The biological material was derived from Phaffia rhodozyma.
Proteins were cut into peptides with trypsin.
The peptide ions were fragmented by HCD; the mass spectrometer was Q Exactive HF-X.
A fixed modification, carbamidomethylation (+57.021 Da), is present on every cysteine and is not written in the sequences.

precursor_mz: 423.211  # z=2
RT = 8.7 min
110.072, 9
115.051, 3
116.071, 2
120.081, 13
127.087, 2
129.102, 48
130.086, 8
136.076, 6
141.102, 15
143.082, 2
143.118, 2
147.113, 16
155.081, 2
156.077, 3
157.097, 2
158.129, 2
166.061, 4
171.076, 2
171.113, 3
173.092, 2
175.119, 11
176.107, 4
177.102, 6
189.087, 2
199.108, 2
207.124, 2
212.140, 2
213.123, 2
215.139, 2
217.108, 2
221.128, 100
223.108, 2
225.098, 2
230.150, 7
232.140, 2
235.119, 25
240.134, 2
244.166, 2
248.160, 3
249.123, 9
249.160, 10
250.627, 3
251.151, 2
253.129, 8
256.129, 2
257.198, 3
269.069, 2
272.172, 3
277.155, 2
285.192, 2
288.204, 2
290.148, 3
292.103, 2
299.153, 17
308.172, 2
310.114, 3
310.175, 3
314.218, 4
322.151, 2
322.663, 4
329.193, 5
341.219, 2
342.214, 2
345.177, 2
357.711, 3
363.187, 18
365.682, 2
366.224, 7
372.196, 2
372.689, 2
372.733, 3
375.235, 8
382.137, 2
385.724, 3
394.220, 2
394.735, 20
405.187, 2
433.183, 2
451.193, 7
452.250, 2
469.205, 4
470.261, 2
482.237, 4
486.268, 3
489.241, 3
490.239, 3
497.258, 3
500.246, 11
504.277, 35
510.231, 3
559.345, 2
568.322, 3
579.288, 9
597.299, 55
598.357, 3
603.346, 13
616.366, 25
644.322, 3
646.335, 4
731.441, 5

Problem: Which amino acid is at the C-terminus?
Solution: Lysine, symbol K.

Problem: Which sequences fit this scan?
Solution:
* TFPHSEK	firm, 98%

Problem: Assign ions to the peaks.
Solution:
221.128	a2
597.299	y5
129.102	y1-H2O
363.187	y3
299.153	y5++
147.113	y1
120.081	F immonium
500.246	y4
110.072	H immonium
249.123	b2
579.288	y5-H2O
130.086	y1-NH3
451.193	PHSE internal
482.237	y4-H2O
250.627	y4++
290.148	y5-H2O++
322.151	PHS internal
372.689	y6++
345.177	y3-H2O

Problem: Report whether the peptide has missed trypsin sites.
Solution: It has none.

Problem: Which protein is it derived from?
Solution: Delta 12 fatty acid desaturase (A0A0F7SXQ6), residues 444 to 450.

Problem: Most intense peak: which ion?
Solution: The ion a2 gives the peak at m/z 221.128; it corresponds to the first 2 residues (TF), charge 1+, minus CO.

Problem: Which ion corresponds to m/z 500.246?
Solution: mz=500.246; ion=y4; description=the last 4 residues (HSEK), charge 1+